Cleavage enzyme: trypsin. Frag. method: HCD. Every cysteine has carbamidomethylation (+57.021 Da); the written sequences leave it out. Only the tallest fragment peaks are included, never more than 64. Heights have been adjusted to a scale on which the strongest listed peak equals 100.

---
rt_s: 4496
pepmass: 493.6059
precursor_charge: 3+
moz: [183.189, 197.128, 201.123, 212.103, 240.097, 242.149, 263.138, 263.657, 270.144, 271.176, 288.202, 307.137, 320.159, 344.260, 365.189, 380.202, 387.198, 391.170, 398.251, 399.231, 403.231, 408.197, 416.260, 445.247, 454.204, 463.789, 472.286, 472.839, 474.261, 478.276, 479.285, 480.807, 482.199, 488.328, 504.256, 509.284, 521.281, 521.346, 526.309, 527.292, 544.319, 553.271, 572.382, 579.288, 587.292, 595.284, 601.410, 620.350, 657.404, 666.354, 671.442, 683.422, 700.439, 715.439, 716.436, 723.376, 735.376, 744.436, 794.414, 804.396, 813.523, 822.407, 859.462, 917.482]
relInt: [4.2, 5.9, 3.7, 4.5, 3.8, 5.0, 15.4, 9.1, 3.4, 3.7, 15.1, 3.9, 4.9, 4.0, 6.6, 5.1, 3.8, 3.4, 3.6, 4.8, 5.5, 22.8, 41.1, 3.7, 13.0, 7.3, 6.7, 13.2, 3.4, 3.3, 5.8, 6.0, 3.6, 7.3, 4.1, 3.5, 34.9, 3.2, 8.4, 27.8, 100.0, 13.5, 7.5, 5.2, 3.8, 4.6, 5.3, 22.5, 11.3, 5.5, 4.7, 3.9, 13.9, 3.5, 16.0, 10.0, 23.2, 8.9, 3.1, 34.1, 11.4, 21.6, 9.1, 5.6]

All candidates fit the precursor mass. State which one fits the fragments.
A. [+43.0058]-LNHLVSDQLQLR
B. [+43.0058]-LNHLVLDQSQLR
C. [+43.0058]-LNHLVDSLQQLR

Answer: C ([+43.0058]-LNHLVDSLQQLR).

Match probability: 99%
Assigned peaks:
201.123	int SL
242.149	int LQ
271.176	y2-NH3
288.202	y2
380.202	a3
391.170	b3-NH3
398.251	y3-H2O
399.231	y3-NH3
408.197	b3
416.260	y3
504.256	b4-NH3
521.281	b4
526.309	y4-H2O
527.292	y4-NH3
544.319	y4
620.350	b5
657.404	y5
735.376	b6
744.436	y6
794.414	a7
804.396	b7-H2O
822.407	b7
859.462	y7
917.482	b8-H2O